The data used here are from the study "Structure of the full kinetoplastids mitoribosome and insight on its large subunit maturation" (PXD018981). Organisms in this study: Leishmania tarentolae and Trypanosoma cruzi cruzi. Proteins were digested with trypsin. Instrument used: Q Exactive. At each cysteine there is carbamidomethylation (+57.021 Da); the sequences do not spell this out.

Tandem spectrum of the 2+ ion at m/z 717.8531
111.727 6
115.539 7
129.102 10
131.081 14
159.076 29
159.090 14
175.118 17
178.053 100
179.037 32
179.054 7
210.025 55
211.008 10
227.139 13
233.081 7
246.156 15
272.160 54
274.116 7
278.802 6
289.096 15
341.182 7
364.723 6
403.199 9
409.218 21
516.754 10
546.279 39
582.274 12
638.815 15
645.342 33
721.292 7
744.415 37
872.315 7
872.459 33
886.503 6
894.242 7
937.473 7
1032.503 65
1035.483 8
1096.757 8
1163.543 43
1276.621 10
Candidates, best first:
* SALMCQVVHYAR, probability 99%
Mods: only the fixed ones
Precursor mass error: +0.6 ppm
Intensity explained: 54%
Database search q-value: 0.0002
Peak assignments: 1032.503 [y8], 272.160 [b3], 1163.543 [y9], 546.279 [y4], 744.415 [y6], 645.342 [y5], 159.076 [b2], 409.218 [y3], 175.118 [y1], 638.815 [y10++], 289.096 [int. CQ], 246.156 [y2], 131.081 [a2], 582.274 [y9++], 516.754 [y8++], 1276.621 [y10], 403.199 [b4]